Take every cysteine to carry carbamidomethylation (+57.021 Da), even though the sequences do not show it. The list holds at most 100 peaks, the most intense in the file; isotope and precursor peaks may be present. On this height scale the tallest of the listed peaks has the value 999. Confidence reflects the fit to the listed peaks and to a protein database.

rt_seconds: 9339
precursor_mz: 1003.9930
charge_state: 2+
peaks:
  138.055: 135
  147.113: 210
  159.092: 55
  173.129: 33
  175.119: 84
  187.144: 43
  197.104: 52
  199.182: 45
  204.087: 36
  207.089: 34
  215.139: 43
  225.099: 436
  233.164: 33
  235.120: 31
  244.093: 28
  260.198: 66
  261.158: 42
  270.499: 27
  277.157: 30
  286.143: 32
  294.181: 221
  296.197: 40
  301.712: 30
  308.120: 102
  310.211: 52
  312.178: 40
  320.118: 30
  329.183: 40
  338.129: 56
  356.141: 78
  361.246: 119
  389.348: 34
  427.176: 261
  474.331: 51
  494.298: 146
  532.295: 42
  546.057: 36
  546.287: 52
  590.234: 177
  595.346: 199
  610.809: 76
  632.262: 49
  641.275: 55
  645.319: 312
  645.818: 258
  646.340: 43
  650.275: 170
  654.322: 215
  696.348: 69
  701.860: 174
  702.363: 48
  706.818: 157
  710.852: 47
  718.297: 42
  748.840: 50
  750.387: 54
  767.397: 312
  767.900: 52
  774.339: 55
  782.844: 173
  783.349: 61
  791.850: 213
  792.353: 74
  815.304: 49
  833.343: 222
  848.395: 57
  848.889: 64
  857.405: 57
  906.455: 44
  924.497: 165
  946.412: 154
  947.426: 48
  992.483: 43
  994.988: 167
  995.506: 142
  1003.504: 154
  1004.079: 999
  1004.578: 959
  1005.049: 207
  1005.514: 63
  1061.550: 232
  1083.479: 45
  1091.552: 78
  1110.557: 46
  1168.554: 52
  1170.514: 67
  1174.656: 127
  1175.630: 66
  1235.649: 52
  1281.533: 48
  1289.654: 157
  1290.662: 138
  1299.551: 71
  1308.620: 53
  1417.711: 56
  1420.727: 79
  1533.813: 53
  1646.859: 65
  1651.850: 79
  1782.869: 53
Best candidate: HSMAYQDLHSEITSLFK [almost certain, 99%]
Elemental formula: C89H135N23O28S; Monoisotopic mass: 2005.9568 Da; Error: +7.3 ppm; Share of listed intensity explained: 43%; From protein: Mucin-13 (MUC13, Q9H3R2); Position in protein: 234-250
Ions assigned: y1 147.113, int. IT-CO 187.144, a2 197.104, b2-H2O 207.089, int. IT 215.139, b2 225.099, int. LF-CO 233.164, int. QD 244.093, int. LF 261.158, y2-NH3 277.157, y2 294.181, b3-H2O 338.129, b3 356.141, b4 427.176, y4 494.298, b5 590.234, y5 595.346, b11-H2O++ 641.275, b11++ 650.275, b12++ 706.818, b6 718.297, b13-NH3++ 748.840, b14-H2O++ 791.850, b14-H2O++ iso1 792.353, b7-H2O 815.304, b7 833.343, b15-H2O++ 848.395, b15-NH3++ 848.889, b15++ 857.405, y8 924.497, b8 946.412, precursor-H2O++ 994.988, y9 1061.550, b9 1083.479, b10 1170.514, y10 1174.656, b11-H2O 1281.533, y11 1289.654, y11 iso1 1290.662, b11 1299.551, y12 1417.711, y14 1651.850, y15 1782.869

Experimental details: Material from Homo sapiens was analysed. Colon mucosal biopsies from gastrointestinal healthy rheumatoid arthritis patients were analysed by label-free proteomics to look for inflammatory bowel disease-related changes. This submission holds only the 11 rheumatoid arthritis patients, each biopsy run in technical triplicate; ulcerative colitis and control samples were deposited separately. Experimental condition: material: colon mucosa biopsy; clinical group: rheumatoid arthritis, gastrointestinal healthy; method: label-free LC-MS/MS, Q Exactive Plus, positive DDA. The enzyme used for digestion was trypsin. Ions fragmented via HCD.